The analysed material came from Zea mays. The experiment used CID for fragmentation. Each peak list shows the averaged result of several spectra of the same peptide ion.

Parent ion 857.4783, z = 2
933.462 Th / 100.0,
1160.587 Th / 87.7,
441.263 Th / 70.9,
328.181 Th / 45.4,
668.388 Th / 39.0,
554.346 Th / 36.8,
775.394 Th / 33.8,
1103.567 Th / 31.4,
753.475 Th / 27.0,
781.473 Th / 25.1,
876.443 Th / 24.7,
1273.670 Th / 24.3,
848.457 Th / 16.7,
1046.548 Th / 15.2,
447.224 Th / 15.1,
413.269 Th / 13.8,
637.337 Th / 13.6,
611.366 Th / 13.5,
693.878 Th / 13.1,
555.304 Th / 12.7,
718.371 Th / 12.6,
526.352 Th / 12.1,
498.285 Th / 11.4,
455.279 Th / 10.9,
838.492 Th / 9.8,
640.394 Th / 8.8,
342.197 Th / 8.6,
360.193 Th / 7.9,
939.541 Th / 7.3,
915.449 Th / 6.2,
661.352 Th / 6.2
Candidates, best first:
1) VDILIGGIGTGGTISGAGR | very high
Chemical formula: C73H128N22O25
Matched intensity: 97%
Order not fixed by the main ion series: V1-I3, T13-I14, G16-R19
Fragment assignments:
m/z 933.462: y11
m/z 1160.587: y14
m/z 441.263: b4
m/z 328.181: b3
m/z 668.388: b7
m/z 554.346: b5
m/z 775.394: y9
m/z 1103.567: y13
m/z 753.475: a8
m/z 781.473: b8
m/z 876.443: y10
m/z 1273.670: y15
m/z 848.457: p-H2O^2+
m/z 1046.548: y12
m/z 447.224: y5
m/z 413.269: a4
m/z 637.337: y15^2+
m/z 611.366: b6
m/z 693.878: y16^2+
m/z 718.371: y8
m/z 526.352: a5
m/z 455.279: internal DILI
m/z 838.492: b9
m/z 640.394: a7
m/z 342.197: internal DIL
m/z 360.193: y4
m/z 939.541: b10
m/z 915.449: y11-H2O
m/z 661.352: y7